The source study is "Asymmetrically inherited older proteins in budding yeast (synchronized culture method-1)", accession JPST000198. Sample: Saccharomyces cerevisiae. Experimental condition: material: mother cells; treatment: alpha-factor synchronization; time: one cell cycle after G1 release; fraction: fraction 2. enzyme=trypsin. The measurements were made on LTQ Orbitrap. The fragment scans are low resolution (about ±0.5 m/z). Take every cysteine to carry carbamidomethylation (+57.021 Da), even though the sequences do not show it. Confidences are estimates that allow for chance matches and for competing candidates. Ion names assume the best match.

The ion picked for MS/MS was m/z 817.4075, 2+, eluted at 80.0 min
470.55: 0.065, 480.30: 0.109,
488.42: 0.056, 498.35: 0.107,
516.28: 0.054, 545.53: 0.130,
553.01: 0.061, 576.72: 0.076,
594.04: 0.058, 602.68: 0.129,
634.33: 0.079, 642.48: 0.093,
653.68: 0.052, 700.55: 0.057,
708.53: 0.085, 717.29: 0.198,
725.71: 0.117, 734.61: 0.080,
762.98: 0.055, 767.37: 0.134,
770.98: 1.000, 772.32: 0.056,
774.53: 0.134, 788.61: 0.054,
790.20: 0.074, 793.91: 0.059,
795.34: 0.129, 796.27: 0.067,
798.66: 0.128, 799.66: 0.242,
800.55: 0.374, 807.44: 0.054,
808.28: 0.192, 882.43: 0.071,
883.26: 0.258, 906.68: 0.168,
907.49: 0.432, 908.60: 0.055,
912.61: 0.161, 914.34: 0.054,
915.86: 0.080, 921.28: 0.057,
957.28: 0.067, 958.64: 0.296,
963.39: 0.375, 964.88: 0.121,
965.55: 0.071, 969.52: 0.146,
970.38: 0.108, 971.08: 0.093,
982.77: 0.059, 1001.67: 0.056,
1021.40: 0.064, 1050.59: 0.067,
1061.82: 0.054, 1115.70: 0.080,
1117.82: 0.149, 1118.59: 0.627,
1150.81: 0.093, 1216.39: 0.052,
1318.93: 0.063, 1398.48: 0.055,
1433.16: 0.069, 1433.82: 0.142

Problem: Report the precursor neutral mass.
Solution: Computed: 1632.800 Da. Method: (m/z − 1.00728) × 2.

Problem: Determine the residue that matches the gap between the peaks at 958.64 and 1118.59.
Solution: Here the gap is 159.95, a match for cysteine (C) with carbamidomethylation with its residue mass of 160.03.

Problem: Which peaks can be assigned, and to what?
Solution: y6 (708.53) | y8 (958.64) | y9 (1118.59) | y11 (1318.93) | y12 (1433.82) | b5 (516.28) | b5-18 (498.35) | a5 (488.42) | precursor-18^2+ (808.28)

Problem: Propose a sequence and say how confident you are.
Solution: TVDSICSYEEILAK(+6.02) 99%

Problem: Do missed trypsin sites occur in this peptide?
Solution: Zero missed sites.